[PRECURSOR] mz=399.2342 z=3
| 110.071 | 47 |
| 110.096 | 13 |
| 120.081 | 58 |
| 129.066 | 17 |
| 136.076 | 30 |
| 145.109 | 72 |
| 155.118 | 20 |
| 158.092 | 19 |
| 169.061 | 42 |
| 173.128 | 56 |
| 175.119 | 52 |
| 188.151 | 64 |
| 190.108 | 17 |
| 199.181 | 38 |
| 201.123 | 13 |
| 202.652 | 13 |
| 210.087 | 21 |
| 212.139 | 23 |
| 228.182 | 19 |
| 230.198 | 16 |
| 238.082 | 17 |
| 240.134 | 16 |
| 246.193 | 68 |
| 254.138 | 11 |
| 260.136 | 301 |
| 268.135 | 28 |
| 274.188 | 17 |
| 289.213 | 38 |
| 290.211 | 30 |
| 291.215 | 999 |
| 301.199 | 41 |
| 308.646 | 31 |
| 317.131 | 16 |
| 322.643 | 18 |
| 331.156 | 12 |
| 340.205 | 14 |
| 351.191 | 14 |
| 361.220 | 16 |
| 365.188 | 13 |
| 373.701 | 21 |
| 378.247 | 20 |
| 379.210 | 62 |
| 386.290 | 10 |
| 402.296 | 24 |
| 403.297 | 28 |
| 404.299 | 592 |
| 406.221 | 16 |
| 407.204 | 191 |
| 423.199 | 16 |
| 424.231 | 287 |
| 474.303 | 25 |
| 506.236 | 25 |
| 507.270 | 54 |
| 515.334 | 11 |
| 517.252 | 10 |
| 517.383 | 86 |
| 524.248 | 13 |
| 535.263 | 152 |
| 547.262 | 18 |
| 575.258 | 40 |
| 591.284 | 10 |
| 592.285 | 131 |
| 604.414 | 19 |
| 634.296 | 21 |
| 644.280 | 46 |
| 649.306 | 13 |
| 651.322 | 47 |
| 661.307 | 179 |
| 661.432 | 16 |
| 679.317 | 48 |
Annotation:
* 120.081 = F immonium
* 145.109 = cleaved tag
* 173.128 = int(SL-CO)
* 201.123 = int(SL)
* 202.652 = y2++
* 260.136 = b1
* 274.188 = y1-NH3
* 291.215 = y1
* 379.210 = a2
* 386.290 = y2-H2O
* 404.299 = y2
* 407.204 = b2
* 507.270 = a3
* 517.252 = b3-H2O
* 517.383 = y3
* 535.263 = b3
* 575.258 = b4-NH3
* 592.285 = b4
* 604.414 = y4
* 651.322 = a5
* 661.307 = b5-H2O
* 661.432 = y5
* 679.317 = b5
Top candidate: [iTRAQ4plex]-DFQGSLIK[iTRAQ4plex] (0.99)
Error: -3.7 ppm
Explained intensity: 69%
Cleavages seen: 7 of 7
Residues whose order the peaks leave open: none

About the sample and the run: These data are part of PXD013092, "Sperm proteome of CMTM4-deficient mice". The material is from Mus musculus. Sample details: material: sperm; itraq mix: Cmtm4 knockout and wild type. Enzymatic digestion was performed using trypsin. The spectra were recorded on Q Exactive.